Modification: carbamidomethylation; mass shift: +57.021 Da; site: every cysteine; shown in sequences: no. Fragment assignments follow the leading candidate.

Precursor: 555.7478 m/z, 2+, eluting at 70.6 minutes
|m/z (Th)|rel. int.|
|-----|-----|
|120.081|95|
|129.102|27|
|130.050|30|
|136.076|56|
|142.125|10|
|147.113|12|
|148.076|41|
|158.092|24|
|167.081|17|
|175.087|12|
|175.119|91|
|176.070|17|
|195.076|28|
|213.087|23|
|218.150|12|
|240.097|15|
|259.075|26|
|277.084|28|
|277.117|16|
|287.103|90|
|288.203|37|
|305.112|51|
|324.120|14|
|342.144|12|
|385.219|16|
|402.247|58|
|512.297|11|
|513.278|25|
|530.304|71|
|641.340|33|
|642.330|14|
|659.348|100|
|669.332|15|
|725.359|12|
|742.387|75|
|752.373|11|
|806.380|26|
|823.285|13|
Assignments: y5 659.35; immonium F 120.08; y1 175.12; b2-H2O 287.10; y6-CH4SO 742.39; y4 530.30; y3 402.25; b2 305.11; a1 148.08; y2 288.20; y5-H2O 641.34; internal EM(+15.99) 277.08; internal EM(+15.99)-H2O 259.08; y6 806.38; y4-NH3 513.28; y1-NH3 158.09; b1 176.07; y3-NH3 385.22; a2 277.12; b6 823.29; y4-H2O 512.30
Likeliest peptide: (+27.99)-FEM(+15.99)EQNLR (confidence 90%)
Modified residues: formylation on the N-terminus and oxidation on M3
Precursor mass error: -0.1 ppm
Bonds covered: 7 of 7
Protein match: Keratin, type I cytoskeletal 9 (KRT9, P35527)
Residues: 243-250
Neutral mass: 1109.481 Da

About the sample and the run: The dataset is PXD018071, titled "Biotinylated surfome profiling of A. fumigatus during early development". The sample was obtained from Aspergillus fumigatus CEA10. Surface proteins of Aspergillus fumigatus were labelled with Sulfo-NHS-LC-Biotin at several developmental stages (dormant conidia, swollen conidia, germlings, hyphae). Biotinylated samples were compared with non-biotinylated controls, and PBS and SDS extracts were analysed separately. Sample details: strain: CEA10; extract: SDS buffer extract. For digestion, trypsin was used. Which instrument? Q Exactive HF.